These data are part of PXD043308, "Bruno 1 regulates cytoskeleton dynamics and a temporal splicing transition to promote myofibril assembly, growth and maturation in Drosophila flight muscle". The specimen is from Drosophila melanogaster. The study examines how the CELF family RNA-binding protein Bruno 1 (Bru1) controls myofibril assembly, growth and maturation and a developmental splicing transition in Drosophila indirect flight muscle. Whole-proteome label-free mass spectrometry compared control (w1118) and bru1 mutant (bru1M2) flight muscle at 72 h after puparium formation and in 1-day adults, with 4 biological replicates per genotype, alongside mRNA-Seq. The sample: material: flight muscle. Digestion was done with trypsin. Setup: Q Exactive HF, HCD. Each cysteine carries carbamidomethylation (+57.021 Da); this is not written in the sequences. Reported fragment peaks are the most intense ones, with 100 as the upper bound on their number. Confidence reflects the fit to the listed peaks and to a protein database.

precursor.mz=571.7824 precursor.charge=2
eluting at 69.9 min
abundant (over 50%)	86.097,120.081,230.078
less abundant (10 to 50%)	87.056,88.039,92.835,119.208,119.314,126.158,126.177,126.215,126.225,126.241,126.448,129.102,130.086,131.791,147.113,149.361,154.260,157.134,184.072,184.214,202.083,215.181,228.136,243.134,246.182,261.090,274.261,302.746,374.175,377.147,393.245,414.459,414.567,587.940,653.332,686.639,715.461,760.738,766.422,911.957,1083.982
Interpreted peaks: 147.113 y1, 246.182 y2, 393.245 y3, 653.332 y5, 766.422 y6, 230.078 b2, 377.147 b3, 129.102 y1-H2O, 130.086 y1-NH3, 87.056 a1, 202.083 a2, 243.134 int(IE), 261.090 int(EM), 374.175 int(IEM), 86.097 immonium L/I, 88.039 immonium D, 120.081 immonium F
Putative IDs:
1) NDFIEMFVK, 99%
Modifications: none | Formula: C53H79N11O15S | Calculated monoisotopic mass: 1141.5478 Da | Bonds covered: 6 of 8 | Protein: LD35289p (Dmel\CG8003, Q9VTB0) | Protein positions: 256-264 | Residues the ladder does not order: N1-D2, E5-M6